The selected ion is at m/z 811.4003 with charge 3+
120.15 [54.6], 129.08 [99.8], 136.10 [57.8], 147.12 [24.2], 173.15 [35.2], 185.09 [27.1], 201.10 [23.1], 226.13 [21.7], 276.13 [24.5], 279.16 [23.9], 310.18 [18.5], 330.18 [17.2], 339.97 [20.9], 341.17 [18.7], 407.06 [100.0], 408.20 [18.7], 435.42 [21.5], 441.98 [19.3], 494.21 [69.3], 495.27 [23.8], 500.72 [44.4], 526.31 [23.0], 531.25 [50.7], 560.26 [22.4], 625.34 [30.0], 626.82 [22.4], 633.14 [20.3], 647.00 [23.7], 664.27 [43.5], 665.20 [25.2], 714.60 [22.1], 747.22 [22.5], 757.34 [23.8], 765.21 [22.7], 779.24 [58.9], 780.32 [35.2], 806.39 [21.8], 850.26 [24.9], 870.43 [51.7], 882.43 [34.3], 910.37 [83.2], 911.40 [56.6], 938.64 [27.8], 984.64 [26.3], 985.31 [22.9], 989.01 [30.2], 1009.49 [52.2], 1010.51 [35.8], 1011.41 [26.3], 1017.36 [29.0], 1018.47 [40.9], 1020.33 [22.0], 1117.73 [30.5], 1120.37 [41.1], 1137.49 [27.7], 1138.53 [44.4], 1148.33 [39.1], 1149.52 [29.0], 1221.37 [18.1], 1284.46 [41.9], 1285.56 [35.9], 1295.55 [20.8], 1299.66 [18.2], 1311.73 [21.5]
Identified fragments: 147.12 y1 | 310.18 y2 | 407.06 y3 | 494.21 y4 | 664.27 y6 | 779.24 y7 | 910.37 y8 | 1009.49 y9 | 1137.49 y10 | 1284.46 y11 | 226.13 b2 | 531.25 b5 | 870.43 b8 | 1017.36 b9 | 1148.33 b10 | 1295.55 b11 | 129.08 y1-H2O | 560.26 y10-H2O 2+ | 120.15 immonium F | 136.10 immonium Y | 408.20 y3 M+1 | 495.27 y4 M+1 | 780.32 y7 M+1 | 911.40 y8 M+1 | 1010.51 y9 M+1 | 1149.52 b10 M+1 | 1285.56 y11 M+1
Rank 1: KPSFAPQNFMFQVMDGLSPYK
ID confidence: 99%
Modified residues: none
Elemental formula: C113H166N26O30S2
Precursor error: +3.5 ppm
Explained intensity: 56%
Bond coverage: 14 of 20

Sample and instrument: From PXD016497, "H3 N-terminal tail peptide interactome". The sample comes from Xenopus laevis. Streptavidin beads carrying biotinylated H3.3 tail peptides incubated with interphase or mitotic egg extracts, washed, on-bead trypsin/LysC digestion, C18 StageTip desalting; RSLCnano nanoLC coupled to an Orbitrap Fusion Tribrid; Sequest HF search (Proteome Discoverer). Experimental condition: material: egg extract; extract: biotinylated H3.3 N-terminal tail peptide pull-down, streptavidin beads. Cleavage enzyme: trypsin. The spectra were recorded with HCD fragmentation. Fragment tolerance: 0.5 m/z.